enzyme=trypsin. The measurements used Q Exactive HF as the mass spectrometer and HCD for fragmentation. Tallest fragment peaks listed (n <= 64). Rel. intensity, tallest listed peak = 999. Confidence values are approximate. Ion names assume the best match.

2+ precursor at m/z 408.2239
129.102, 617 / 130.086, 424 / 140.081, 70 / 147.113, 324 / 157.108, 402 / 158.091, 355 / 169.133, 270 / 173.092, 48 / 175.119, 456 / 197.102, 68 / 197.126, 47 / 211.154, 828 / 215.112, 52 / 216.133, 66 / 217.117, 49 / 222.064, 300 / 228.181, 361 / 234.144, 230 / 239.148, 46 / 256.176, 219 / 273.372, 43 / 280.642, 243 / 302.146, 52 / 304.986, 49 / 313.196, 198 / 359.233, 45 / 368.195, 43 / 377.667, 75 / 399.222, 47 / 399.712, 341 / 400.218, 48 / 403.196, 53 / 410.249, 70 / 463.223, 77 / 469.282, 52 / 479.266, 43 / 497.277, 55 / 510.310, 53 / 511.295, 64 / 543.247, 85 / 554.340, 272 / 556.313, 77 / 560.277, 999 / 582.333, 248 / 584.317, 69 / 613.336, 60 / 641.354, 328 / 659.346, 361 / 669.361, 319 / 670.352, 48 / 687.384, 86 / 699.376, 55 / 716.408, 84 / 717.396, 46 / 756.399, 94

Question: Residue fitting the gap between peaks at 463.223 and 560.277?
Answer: Spacing 97.054 -> proline (P), residue mass 97.053.

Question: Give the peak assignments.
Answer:
- 175.119: y1
- 463.223: y5
- 560.277: y6
- 280.642: y6++
- 659.346: y7
- 256.176: b2
- 410.249: b4
- 497.277: b5
- 584.317: b6
- 157.108: y1-H2O
- 158.091: y1-NH3
- 215.112: y2-NH3
- 302.146: y3-NH3
- 543.247: y6-NH3
- 239.148: b2-NH3
- 479.266: b5-H2O
- 228.181: a2
- 399.222: prec-H2O++
- 399.712: prec-NH3++

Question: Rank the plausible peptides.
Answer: RVPGSSGR
Reliability: 99%

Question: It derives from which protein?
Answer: Serine/threonine-protein kinase OSR1 (Oxsr1, Q6P9R2), residues 320 to 327; it is shared, with other genes numbering 1.

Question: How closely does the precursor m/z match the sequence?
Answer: That is an error of -9.4 ppm, since the calculated m/z is 408.2278.

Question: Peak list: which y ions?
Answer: y1, y5, y6 and y7.